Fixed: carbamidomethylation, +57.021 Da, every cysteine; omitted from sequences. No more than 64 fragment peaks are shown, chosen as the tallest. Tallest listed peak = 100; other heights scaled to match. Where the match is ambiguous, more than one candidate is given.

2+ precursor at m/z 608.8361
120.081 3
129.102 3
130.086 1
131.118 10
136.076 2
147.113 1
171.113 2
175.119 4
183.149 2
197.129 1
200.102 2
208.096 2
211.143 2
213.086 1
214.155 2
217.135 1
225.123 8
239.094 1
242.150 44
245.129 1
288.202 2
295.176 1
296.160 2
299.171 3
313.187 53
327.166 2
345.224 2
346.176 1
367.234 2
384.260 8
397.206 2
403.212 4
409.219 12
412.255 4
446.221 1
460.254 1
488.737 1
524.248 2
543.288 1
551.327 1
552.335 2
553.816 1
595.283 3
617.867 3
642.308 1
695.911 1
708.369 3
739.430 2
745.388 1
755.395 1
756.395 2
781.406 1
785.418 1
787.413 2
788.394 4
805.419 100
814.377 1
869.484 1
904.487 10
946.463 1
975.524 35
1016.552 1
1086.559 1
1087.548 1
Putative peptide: LQAVPLADSFR - 99%
PTMs: none
Formula: C55H89N15O16
Monoisotopic mass: 1215.6612 Da
Bond coverage: 8 of 10
Protein match: DNA repair nuclease/redox regulator APEX1 (APEX1, P27695)
Protein positions: 244-254
Precursor neutral mass: 1215.658 Da
Order not shown by the fragments: L1-Q2, S9-F10
Explained peaks:
| m/z | ion |
|---|---|
| 805.419 | y7 |
| 313.187 | b3 |
| 242.150 | b2 |
| 975.524 | y9 |
| 409.219 | y3 |
| 904.487 | y8 |
| 384.260 | a4 |
| 225.123 | b2-NH3 |
| 403.212 | y7^2+ |
| 175.119 | y1 |
| 788.394 | y7-NH3 |
| 412.255 | b4 |
| 299.171 | int QAV |
| 595.283 | y5 |
| 708.369 | y6 |
| 120.081 | Imm-F |
| 397.206 | int PLAD |
| 296.160 | b3-NH3 |
| 183.149 | int PL-CO |
| 214.155 | a2 |
| 524.248 | y4 |
| 200.102 | int QA |
| 211.143 | int PL |
| 787.413 | y7-H2O |
| 171.113 | int AV |
| 1086.559 | y10-NH3 |
| 543.288 | y10-H2O^2+ |
| 295.176 | b3-H2O |
| 197.129 | int VP |
| 346.176 | y6-NH3^2+ |

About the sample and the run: Species: Homo sapiens. Fragmentation by HCD.